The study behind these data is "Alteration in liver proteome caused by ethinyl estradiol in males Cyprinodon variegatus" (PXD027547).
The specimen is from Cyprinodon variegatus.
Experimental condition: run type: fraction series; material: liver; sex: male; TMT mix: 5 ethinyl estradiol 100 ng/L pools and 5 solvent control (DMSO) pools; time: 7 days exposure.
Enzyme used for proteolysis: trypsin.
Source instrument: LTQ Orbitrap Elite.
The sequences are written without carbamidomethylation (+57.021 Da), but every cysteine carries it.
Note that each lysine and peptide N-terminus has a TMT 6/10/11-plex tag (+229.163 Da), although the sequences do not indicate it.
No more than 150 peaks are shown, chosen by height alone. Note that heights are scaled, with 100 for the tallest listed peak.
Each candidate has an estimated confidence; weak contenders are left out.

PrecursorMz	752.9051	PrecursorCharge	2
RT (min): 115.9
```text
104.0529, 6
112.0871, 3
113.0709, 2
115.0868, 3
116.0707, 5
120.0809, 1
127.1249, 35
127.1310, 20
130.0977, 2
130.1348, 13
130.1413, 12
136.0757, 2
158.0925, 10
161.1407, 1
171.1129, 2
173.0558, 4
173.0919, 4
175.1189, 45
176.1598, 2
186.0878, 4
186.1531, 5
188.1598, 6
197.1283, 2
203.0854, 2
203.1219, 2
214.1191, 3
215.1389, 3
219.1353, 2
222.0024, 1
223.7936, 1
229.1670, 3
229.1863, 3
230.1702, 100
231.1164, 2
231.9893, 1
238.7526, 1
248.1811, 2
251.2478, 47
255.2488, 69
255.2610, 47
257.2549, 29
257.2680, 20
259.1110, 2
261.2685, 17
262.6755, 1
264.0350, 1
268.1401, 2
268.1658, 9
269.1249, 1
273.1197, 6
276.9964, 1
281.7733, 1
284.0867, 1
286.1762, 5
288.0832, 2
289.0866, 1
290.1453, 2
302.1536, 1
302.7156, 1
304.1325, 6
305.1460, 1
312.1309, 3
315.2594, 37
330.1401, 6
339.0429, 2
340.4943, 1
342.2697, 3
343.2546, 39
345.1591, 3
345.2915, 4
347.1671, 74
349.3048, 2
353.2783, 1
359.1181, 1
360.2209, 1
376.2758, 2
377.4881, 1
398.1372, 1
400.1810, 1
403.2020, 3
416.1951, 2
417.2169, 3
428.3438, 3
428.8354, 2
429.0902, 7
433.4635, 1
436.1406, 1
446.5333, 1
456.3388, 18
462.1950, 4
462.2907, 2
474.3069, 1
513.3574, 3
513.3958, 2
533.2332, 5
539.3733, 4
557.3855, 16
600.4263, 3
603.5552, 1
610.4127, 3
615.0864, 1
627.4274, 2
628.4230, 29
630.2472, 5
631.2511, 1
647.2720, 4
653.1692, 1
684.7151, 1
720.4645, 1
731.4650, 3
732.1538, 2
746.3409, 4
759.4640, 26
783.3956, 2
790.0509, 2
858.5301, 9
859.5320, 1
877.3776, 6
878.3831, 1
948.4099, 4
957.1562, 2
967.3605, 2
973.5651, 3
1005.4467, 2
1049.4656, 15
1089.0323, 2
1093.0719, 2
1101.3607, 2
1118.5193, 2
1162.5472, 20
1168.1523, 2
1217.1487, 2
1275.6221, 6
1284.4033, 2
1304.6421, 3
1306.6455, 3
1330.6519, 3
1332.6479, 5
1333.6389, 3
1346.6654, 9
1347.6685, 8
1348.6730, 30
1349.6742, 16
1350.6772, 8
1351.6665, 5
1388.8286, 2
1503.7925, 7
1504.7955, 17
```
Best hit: IITAMVNAN[+0.9840]GDR (very strong, 99%)
Elemental formula: C60[13C]4H110N17[15N]O21S; Intensity explained: 59%; Cleavages seen: 11 of 11; Protein match: protein-glutamine gamma-glutamyltransferase (A0A3Q2CZ39); Species: Cyprinodon variegatus; Precursor neutral mass: 1503.796 Da; Order not shown by the fragments: none
Peak annotations: imm(M) 104.05, imm(R-NH3) 112.09, reporter 127.12, reporter 127.13, reporter 130.13, reporter 130.14, y1-NH3 158.09, int N[+0.9840]G 173.06, int TA 173.09, y1 175.12, int NA 186.09, int IT-H2O 197.13, int AM 203.09, int MV-CO 203.12, int VN 214.12, int IT 215.14, tag ion 230.17, int MV 231.12, int ITA-H2O 268.17, y2-NH3 273.12, int ITA 286.18, int N[+0.9840]GD 288.08, int N[+0.9840]GD 13C 289.09, y2 290.15, int AMV 302.15, int TAM 304.13, a1 315.26, y3-NH3 330.14, b1 343.25, int MVN 345.16, y3 347.17, int AN[+0.9840]GD 359.12, int VNAN[+0.9840] 400.18, int TAMV 403.20, int AMVN 416.20, int ITAM 417.22, a2 428.34, b2 456.34, y4 462.20, y5 533.23, b3-H2O 539.37, b3 557.39, a4 600.43, b4-H2O 610.41, b4 628.42, y6-NH3 630.25, y6-NH3 13C 631.25, y6 647.27, a5 731.47, y7 746.34, b5 759.46, b6 858.53, b6 13C 859.53, y8 877.38, y8 13C 878.38, y9 948.41, y10 1049.47, y11 1162.55, precursor 1504.80